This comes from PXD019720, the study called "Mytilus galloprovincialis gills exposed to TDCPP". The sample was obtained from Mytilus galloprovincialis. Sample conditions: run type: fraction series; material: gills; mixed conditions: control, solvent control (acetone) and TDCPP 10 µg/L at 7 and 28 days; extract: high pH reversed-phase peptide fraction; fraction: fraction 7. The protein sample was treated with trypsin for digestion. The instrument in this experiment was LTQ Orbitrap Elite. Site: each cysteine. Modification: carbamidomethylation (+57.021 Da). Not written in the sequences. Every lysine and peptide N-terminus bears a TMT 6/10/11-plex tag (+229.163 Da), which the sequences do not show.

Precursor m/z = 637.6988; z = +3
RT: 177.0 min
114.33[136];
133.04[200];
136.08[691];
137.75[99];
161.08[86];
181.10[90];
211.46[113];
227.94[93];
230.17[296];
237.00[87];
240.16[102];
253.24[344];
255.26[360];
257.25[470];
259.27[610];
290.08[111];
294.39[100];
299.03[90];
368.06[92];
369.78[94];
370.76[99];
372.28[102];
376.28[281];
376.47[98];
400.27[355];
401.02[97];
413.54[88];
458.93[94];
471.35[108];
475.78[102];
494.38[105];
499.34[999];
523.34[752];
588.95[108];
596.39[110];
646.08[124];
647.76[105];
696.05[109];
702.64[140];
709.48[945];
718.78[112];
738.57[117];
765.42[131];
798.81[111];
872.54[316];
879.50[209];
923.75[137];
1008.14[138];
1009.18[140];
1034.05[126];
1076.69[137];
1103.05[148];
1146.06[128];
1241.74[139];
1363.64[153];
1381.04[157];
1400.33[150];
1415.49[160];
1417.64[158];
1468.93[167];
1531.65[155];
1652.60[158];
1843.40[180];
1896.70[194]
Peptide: GIVPLYCENIFK - very high, 99%
Calculated mass: 1910.0741 Da
Share of listed intensity explained: 42%
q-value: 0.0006
Source protein: Kinesin-like protein 6 (MGAL_10B076304, A0A8B6FW02)
Measured neutral mass: 1910.075 Da
Order not shown by the fragments: G1-I2, E8-I10
Labelled peaks:
114.33[136] [none];
133.04[200] [imm C(cam)];
136.08[691] [imm Y];
137.75[99] [none];
161.08[86] [none];
181.10[90] [none];
211.46[113] [none];
227.94[93] [none];
230.17[296] [intact tag];
237.00[87] [none];
240.16[102] [none];
253.24[344] [none];
255.26[360] [none];
257.25[470] [none];
259.27[610] [none];
290.08[111] [none];
294.39[100] [none];
299.03[90] [none];
368.06[92] [none];
369.78[94] [none];
370.76[99] [none];
372.28[102] [a_2+];
376.28[281] [y_1+];
376.47[98] [none];
400.27[355] [b_2+];
401.02[97] [none];
413.54[88] [none];
458.93[94] [none];
471.35[108] [a_3+];
475.78[102] [none];
494.38[105] [none];
499.34[999] [b_3+];
523.34[752] [y_2+];
588.95[108] [none];
596.39[110] [b_4+];
646.08[124] [none];
647.76[105] [none];
696.05[109] [none];
702.64[140] [none];
709.48[945] [b_5+];
718.78[112] [none];
738.57[117] [none];
765.42[131] [none];
798.81[111] [none];
872.54[316] [b_6+];
879.50[209] [y_5+];
923.75[137] [none];
1008.14[138] [none];
1009.18[140] [none];
1034.05[126] [none];
1076.69[137] [none];
1103.05[148] [none];
1146.06[128] [none];
1241.74[139] [none];
1363.64[153] [none];
1381.04[157] [none];
1400.33[150] [none];
1415.49[160] [none];
1417.64[158] [none];
1468.93[167] [none];
1531.65[155] [none];
1652.60[158] [none];
1843.40[180] [none];
1896.70[194] [none]